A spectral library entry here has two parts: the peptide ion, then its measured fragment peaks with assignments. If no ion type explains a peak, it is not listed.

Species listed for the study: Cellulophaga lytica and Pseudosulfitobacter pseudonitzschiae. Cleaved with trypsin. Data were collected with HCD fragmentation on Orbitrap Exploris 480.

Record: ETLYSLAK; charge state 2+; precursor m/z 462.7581
pk 581.33 100 (y5)
pk 418.27 77 (y4)
pk 136.08 54 (imm(Y))
pk 694.41 42 (y6)
pk 218.15 31 (y2)
pk 147.11 27 (y1)
pk 129.10 17 (y1-H2O)
pk 213.09 15 (b2-H2O)
pk 331.23 14 (y3)
pk 346.18 11 (internal LYS-H2O)
pk 203.10 10 (a2)
pk 364.19 10 (internal LYS)
pk 130.09 9 (y1-NH3)
pk 795.46 8 (y7)
pk 102.05 8 (a1)
pk 231.10 7 (b2)
pk 435.22 7 (internal YSLA)
pk 326.17 5 (b3-H2O)
pk 563.32 5 (y5-H2O)
pk 201.12 5 (y2-NH3)
pk 347.71 5 (y6++)
Match confidence: 0.99